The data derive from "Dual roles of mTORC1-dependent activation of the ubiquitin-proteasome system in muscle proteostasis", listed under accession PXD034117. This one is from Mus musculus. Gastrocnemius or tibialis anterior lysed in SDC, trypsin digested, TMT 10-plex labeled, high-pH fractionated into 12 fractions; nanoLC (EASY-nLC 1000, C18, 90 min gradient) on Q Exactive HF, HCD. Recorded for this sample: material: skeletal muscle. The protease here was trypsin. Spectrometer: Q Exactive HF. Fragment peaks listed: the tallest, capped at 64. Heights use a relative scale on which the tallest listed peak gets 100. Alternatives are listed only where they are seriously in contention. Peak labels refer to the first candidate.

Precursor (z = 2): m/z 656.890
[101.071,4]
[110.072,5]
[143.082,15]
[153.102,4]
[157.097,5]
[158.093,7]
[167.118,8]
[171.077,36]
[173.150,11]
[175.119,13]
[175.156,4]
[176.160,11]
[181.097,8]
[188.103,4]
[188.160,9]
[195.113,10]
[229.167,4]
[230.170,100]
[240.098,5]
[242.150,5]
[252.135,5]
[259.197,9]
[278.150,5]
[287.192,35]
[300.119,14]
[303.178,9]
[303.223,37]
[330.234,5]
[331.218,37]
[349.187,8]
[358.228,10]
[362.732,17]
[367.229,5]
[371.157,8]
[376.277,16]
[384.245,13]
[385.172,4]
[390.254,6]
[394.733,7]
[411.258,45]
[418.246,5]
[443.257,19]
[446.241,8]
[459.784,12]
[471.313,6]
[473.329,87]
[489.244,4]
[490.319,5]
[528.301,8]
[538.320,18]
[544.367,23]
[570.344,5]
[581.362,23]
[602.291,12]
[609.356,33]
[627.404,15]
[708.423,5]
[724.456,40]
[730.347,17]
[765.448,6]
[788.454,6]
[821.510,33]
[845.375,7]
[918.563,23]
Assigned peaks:
intact tag 230.170
a1 303.223
b1 331.218
y5-CH4SO^2 362.732
y1 376.277
y5^2 394.733
y6-CH4SO^2 411.258
y6^2 443.257
y2 473.329
y3 544.367
y4-CH4SO 627.404
y5-CH4SO 724.456
y5 788.454
y6-CH4SO 821.510
y7-CH4SO 918.563
Ranked matches: {"[TMT6plex]-TPPPM[Oxidation]APK[TMT6plex]": "firm"}
Molecular formula: C54[13C]8H103N11[15N]2O15S | From protein: Synaptopodin 2-like protein (Synpo2l, Q8BWB1) | Protein positions: 702-709 | Protein's organism: Mus musculus | Stretches of unproven order: P4-M5